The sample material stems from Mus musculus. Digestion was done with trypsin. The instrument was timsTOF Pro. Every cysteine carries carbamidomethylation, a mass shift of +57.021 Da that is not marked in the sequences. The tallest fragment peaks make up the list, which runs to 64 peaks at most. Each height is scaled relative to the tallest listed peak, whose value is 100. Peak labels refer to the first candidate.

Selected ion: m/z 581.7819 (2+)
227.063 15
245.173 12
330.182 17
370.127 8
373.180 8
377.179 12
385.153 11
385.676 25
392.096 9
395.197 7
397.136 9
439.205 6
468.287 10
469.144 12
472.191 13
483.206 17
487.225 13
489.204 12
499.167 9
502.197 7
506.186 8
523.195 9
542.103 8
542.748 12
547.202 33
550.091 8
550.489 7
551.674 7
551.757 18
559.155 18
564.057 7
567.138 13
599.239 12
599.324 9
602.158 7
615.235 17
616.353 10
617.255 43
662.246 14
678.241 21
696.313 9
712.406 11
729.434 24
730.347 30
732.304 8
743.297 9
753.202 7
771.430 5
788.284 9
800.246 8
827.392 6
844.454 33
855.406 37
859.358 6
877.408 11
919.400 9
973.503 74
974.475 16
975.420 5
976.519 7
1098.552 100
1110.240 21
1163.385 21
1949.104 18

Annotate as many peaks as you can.
y5: 616.353
y6: 729.434
y7: 844.454
y8: 973.503
b4: 547.202
b5: 678.241
b7: 919.400
y4-NH3: 468.287
y5-NH3: 599.324
y6-NH3: 712.406
b3-CH4SO: 370.127
b4-CH4SO: 483.206
b6-H2O: 788.284
int EDIM: 489.204

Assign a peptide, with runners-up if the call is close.
1. (ac)-M(ox)EDIMQLPK (0.99)

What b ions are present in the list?
b4, b5 and b7.

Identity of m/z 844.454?
The peak at m/z 844.454 is assigned to y7, which represents the last 7 residues (DIMQLPK), charge 1+.

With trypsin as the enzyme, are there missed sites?
No missed cleavages.